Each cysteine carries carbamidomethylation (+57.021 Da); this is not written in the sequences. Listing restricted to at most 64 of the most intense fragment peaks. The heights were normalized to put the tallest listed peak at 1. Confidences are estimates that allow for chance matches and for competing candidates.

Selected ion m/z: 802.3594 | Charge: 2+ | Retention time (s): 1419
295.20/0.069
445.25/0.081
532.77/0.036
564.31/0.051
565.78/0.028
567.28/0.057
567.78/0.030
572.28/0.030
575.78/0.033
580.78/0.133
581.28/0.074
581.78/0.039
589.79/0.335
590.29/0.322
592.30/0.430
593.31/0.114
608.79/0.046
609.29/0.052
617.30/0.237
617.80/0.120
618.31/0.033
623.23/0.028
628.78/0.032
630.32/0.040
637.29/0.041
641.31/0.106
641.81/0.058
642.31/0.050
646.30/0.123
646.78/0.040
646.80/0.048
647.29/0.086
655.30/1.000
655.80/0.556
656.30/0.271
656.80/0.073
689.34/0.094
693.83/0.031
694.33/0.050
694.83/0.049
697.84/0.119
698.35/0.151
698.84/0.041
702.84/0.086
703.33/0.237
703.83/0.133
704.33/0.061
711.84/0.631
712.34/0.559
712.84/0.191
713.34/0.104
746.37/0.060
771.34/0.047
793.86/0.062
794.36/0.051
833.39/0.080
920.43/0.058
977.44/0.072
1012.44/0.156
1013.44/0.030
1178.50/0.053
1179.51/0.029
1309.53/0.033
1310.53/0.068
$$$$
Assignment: SSNRFPGSSGSNMIY
Match probability: 0.99
Molecular formula: C67H102N20O24S
Calculated monoisotopic mass: 1602.7097 Da
Mass error: -3.4 ppm
Share of listed intensity explained: 42%
Bond coverage: 10 of 14
Protein's organism: Homo sapiens
Observed mass: 1602.704 Da
Termini: one end was not made by the enzyme
Order not fixed by the main ion series: S1-R4, S11-N12
Peak labels: 295.20: y2, 445.25: b4, 564.31: a5, 589.79: b12²⁺, 592.30: b5, 593.31: b5+i, 609.29: y5-H2O, 655.30: b13²⁺, 689.34: b6, 711.84: b14²⁺, 746.37: b7, 771.34: y7, 833.39: b8, 920.43: b9, 977.44: b10, 1012.44: y10, 1013.44: y10+i, 1178.50: b12, 1179.51: b12+i, 1309.53: b13

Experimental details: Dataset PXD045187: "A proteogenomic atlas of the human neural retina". The sample analysed here came from Homo sapiens. Proteogenomic atlas of the healthy human neural retina, combining long-read RNA sequencing, whole-genome sequencing and shotgun proteomics to find novel transcript and protein isoforms. Neural retina from three donors without visual impairment was digested with several proteases to maximise coverage and searched against a custom database of predicted novel open reading frames. Retina homogenised, reduced/alkylated, in-solution digestion with trypsin, chymotrypsin or LysC+AspN; Evosep One C18 (30 samples/day), timsTOF Pro 2, positive mode dda-PASEF. Sample details: material: neural retina; clinical group: healthy (no visual impairment). The protease used was chymotrypsin. The instrument in this experiment was timsTOF Pro 2. Expect fragment mass errors of up to 0.5 m/z.